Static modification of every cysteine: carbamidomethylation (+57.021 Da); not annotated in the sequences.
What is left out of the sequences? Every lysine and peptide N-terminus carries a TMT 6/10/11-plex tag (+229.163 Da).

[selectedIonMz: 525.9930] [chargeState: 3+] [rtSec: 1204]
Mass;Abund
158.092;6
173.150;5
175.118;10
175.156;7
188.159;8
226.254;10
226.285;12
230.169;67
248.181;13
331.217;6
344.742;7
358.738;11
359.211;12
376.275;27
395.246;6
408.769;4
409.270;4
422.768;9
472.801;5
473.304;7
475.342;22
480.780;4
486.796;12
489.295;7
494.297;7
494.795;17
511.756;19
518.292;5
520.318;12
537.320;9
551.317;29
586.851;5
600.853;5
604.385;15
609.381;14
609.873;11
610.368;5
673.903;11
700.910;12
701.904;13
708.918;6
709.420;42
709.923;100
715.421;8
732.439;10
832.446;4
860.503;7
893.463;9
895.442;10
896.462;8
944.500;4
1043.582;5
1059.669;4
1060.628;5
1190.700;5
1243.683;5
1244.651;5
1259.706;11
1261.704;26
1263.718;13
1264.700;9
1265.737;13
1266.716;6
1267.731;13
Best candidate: EKQQEVK - near certain
PTMs: only the fixed ones | Chemical formula: C61[13C]12H125N14[15N]3O20 | Monoisotopic mass: 1574.9600 Da | Precursor error: -1.8 ppm | Explained intensity: 33% | Observed mass: 1574.957 Da | Order not fixed by the main ion series: none
Peak assignments:
230.17,whole tag
331.22,a1
358.74,b2++
359.21,b1
376.28,y1
422.77,b3++
475.34,y2
486.80,b4++
520.32,prec-NH3+++
551.32,b5++
600.85,b6++
604.39,y3
609.38,y6++
715.42,y4-NH3
732.44,y4
860.50,y5

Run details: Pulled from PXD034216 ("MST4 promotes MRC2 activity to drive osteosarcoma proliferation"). Sample organism: Homo sapiens. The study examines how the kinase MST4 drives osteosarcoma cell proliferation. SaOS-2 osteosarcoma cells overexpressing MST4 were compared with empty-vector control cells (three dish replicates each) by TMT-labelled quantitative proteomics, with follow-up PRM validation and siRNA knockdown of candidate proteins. Sample conditions: strain: SaOS-2; material: osteosarcoma cells; tmt mix: MST4 overexpression and empty vector control, three replicates each. Enzymatic digestion was performed using trypsin. Instrument: Orbitrap Fusion; fragmentation: HCD.